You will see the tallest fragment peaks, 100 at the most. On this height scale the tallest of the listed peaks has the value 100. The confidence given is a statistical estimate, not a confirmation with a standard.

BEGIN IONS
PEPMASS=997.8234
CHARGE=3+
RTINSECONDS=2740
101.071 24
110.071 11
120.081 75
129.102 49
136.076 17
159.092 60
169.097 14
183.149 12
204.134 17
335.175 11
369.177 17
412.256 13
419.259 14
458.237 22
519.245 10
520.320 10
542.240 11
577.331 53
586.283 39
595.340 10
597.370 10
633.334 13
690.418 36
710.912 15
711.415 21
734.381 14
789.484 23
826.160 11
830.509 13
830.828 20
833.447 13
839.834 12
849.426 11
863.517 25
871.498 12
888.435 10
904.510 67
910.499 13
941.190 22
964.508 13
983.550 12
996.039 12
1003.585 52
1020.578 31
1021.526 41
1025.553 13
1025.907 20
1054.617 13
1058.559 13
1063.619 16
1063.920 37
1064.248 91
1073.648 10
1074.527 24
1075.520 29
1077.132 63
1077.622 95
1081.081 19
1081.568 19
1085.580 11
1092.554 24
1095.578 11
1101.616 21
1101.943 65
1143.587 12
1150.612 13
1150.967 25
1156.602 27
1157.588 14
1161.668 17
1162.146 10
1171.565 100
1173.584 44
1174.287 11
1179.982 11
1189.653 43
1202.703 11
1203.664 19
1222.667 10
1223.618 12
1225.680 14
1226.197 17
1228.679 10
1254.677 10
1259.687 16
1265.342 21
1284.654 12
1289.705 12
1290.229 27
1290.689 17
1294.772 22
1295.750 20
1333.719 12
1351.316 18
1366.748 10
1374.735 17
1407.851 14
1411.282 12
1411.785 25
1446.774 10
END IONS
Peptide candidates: {"ELFPDRVIDAPISEDAMAGMVTGAAVMGK": "90%"}
Mass error: -2.3 ppm | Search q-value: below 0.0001 | Organism: Akkermansia muciniphila | Observed mass: 2990.448 Da | Stretches of unproven order: E1-D9, P11-I12, S13-D15, G23-V26, G28-K29
Fragment matches:
imm(F)	120.081
y1-H2O	129.102
y2	204.134
y3	335.175
y7	633.334
y8	734.381
y9	833.447
b15++	849.426
y10	964.508
y11	1021.526
y12-H2O	1074.527
y12-NH3	1075.520
b9	1085.580
y12	1092.554
b10	1156.602
b22-NH3++	1171.565
y13	1223.618
b12	1366.748

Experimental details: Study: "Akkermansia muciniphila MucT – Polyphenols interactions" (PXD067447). Species: Akkermansia muciniphila ATCC BAA-835. Recorded for this sample: strain: MucT (ATCC BAA-835); material: cells; medium: basal medium; treatment: vehicle control; time: 21 h. The protease used was trypsin. Fragmentation: HCD; instrument: Orbitrap Exploris 480.